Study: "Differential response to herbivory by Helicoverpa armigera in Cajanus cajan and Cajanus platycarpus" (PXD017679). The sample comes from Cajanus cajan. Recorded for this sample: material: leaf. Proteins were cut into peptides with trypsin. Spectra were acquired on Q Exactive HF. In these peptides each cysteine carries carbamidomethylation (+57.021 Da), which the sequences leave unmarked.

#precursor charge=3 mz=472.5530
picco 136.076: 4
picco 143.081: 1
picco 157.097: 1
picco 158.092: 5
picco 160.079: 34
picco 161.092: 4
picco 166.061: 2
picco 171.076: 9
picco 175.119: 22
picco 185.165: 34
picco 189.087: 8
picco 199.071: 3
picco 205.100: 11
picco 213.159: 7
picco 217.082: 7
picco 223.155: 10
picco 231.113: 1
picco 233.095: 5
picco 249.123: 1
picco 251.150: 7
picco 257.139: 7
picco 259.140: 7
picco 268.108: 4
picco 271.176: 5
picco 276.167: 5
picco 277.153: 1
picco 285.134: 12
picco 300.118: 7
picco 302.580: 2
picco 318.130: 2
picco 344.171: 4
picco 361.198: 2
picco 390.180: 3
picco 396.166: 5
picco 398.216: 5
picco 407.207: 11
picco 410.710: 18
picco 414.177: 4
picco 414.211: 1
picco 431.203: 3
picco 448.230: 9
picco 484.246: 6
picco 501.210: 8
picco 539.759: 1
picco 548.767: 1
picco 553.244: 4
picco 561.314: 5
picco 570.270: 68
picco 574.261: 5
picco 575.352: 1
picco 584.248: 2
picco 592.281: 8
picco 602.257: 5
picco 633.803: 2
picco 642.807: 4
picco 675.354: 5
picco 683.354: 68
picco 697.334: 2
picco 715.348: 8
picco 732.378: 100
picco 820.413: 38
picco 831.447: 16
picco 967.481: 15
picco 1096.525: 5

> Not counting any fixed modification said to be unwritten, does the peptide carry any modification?
Negative.

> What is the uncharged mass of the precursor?
Computed: 1414.637 Da. Method: (m/z − 1.00728) × 3.

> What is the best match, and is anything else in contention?
MTSEFHIYMTR
ID confidence: almost certain

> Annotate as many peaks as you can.
136.076  imm(Y)
158.092  y1-17
161.092  int TS-28
171.076  int TS-18
175.119  y1
189.087  int TS
199.071  int SE-18
205.100  a2
217.082  int SE
223.155  int HI-28
233.095  b2
251.150  int HI
257.139  int FH-28
259.140  y2-17
276.167  y2
277.153  int IY
285.134  int FH
300.118  int TSE-18
318.130  int TSE
390.180  y3-17
396.166  int EFH-18
398.216  int FHI
407.207  y3
410.710  y6(2+)
414.177  int EFH
414.211  int HIY
484.246  y7(2+)
501.210  int SEFH
539.759  y8-18(2+)
548.767  y8(2+)
553.244  y4-17
570.270  y4
592.281  y9(2+)
633.803  y10-18(2+)
642.807  y10(2+)
683.354  y5
820.413  y6
967.481  y7
1096.525  y8

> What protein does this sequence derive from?
Aspartate aminotransferase (KK1_024105, A0A151TL27), residues 386 to 396.

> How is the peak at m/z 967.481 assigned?
m/z 967.481 corresponds to y7, i.e. the last 7 residues (FHIYMTR), charge 1+.